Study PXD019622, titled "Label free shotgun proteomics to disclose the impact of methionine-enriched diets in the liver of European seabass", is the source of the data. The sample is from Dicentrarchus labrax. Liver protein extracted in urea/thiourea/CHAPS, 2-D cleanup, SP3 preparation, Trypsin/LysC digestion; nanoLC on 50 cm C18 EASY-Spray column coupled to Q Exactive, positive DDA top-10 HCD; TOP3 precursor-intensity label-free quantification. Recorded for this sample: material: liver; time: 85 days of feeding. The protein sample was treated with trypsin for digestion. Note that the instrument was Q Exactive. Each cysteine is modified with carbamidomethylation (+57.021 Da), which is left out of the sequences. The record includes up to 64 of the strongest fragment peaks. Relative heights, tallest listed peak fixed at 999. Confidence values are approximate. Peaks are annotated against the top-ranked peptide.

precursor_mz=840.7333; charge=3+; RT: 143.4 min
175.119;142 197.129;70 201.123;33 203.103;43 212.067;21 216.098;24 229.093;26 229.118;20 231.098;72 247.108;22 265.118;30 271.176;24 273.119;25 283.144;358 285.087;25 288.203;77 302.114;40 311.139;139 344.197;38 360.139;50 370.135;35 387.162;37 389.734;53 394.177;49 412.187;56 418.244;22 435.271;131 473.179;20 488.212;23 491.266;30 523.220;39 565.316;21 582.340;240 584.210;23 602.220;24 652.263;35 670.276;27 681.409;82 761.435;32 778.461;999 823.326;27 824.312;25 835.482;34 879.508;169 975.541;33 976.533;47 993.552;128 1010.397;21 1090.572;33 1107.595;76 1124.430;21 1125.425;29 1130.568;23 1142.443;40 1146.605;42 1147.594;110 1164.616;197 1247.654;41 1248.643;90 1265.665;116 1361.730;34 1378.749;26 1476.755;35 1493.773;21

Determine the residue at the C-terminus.
Residue: arginine (R).

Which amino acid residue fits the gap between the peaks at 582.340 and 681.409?
The gap amounts to 99.069; the matching residue is valine (V) at residue mass 99.068.

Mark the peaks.
175.119: y(1) +R | 288.203: y(2) +I | 435.271: y(3) +F | 582.340: y(4) +F | 681.409: y(5) +V | 778.461: y(6) +P | 389.734: y(6)++ | 879.508: y(7) +T | 993.552: y(8) +N | 1107.595: y(9) +N | 1164.616: y(10) +G | 1265.665: y(11) +T | 1378.749: y(12) +L | 1493.773: y(13) +D | 311.139: b(2) +FY | 412.187: b(3) +T | 670.276: b(5) +EE | 1142.443: b(9) | 271.176: y(2)-NH3 | 418.244: y(3)-NH3 | 565.316: y(4)-NH3 | 761.435: y(6)-NH3 | 975.541: y(8)-H2O | 976.533: y(8)-NH3 | 1090.572: y(9)-NH3 | 1146.605: y(10)-H2O | 1147.594: y(10)-NH3 | 1247.654: y(11)-H2O | 1248.643: y(11)-NH3 | 1361.730: y(12)-NH3 | 1476.755: y(13)-NH3 | 394.177: b(3)-H2O | 523.220: b(4)-H2O | 652.263: b(5)-H2O | 823.326: b(7)-H2O | 824.312: b(7)-NH3 | 1010.397: b(8)-NH3 | 1124.430: b(9)-H2O | 1125.425: b(9)-NH3 | 283.144: a(2) | 197.129: internal PV | 201.123: internal DL-CO | 203.103: internal TE-CO | 216.098: internal NT | 229.093: internal NN | 229.118: internal DL | 231.098: internal TE | 247.108: internal YT-H2O | 265.118: internal YT | 273.119: internal TGN | 302.114: internal WD | 344.197: internal PVF | 360.139: internal TEE | 387.162: internal TGNN | 473.179: internal GNWD | 491.266: internal PVFF

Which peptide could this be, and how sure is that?
  FYTEEGNWDLTGNNTPVFFIR (99%)

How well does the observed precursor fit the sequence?
m/z (calc) = 840.7325; error = +0.9 ppm.

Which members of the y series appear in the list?
y1, y2, y3, y4, y5, y6, y7, y8, y9, y10, y11, y12 and y13.